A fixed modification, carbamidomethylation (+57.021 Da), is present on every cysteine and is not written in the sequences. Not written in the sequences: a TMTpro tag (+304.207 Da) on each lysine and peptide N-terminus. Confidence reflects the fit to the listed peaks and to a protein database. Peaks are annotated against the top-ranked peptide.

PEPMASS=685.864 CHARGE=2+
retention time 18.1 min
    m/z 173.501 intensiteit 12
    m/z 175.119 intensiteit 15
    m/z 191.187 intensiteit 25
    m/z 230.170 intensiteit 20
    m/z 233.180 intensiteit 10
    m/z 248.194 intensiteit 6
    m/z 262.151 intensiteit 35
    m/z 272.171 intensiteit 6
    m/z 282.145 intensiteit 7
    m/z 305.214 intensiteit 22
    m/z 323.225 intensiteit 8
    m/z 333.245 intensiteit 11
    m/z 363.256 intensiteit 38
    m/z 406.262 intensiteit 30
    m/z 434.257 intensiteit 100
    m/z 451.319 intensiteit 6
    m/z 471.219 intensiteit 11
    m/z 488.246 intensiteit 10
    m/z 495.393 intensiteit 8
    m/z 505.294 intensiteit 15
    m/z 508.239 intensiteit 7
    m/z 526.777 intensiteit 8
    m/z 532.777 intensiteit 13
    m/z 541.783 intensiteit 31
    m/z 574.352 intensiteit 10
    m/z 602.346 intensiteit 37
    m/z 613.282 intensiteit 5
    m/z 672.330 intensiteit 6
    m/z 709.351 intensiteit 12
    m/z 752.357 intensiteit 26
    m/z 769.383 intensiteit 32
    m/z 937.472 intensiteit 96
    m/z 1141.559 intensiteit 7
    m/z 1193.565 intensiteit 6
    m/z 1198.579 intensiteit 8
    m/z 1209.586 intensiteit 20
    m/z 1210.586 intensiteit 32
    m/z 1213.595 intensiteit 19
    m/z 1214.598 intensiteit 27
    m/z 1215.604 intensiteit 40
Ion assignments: 175.119 = y1, 262.151 = y2, 488.246 = y4, 672.330 = y6, 769.383 = y7, 937.472 = y9, 434.257 = b1, 602.346 = b3, 471.219 = y4-NH3, 752.357 = y7-NH3, 406.262 = a1, 574.352 = a3, 282.145 = int. PPS, 508.239 = int. PPSPE, 305.214 = cleaved tag
Peptide: EPAPPSPESR
Conf.: 99%
Mods: only the fixed ones; Monoisotopic mass: 1369.7162 Da; Intensity explained: 53%; Bond coverage: 6 of 9; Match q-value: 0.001; Taxon: Rattus norvegicus; Precursor neutral mass: 1369.713 Da; Order not fixed by the main ion series: P2-A3, P5-S6, P7-E8

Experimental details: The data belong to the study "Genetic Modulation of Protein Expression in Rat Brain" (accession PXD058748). The origin of the sample is Rattus norvegicus. Recorded for this sample: material: whole brain. Digestion: trypsin. Fragmentation was carried out by HCD, with Orbitrap Fusion as the instrument.